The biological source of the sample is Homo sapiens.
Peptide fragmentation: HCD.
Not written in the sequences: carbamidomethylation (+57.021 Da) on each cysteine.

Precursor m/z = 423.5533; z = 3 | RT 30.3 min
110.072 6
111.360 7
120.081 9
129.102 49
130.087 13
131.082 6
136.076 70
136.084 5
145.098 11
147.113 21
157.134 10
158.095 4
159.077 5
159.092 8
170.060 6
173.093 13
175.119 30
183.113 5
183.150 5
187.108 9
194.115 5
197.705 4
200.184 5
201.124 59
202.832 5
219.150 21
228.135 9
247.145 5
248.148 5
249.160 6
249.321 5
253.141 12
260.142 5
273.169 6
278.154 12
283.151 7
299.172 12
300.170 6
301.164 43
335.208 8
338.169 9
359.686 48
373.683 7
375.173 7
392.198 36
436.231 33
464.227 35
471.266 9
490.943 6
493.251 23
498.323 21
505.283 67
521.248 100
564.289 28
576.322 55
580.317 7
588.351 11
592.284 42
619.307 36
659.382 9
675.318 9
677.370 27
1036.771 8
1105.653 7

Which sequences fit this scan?
RSGYGATALNMK
Reliability: high, 99%

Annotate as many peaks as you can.
521.248 → b5
136.076 → immonium Y
505.283 → y4
576.322 → y5
129.102 → y1-H2O
301.164 → b3
592.284 → b6
392.198 → y3
464.227 → b4
436.231 → a4
564.289 → a6
677.370 → y6
493.251 → a5
147.113 → y1
130.087 → y1-NH3
173.093 → AT internal
299.172 → ALN internal
278.154 → y2
253.141 → y4++
145.098 → AT-CO internal
675.318 → b7-H2O
338.169 → b7-H2O++
228.135 → LN internal
283.151 → b3-H2O
373.683 → b8-H2O++
375.173 → y3-NH3
273.169 → a3
260.142 → y2-H2O

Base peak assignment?
The m/z 521.248 peak is b5, meaning the first 5 residues (RSGYG), charge 1+.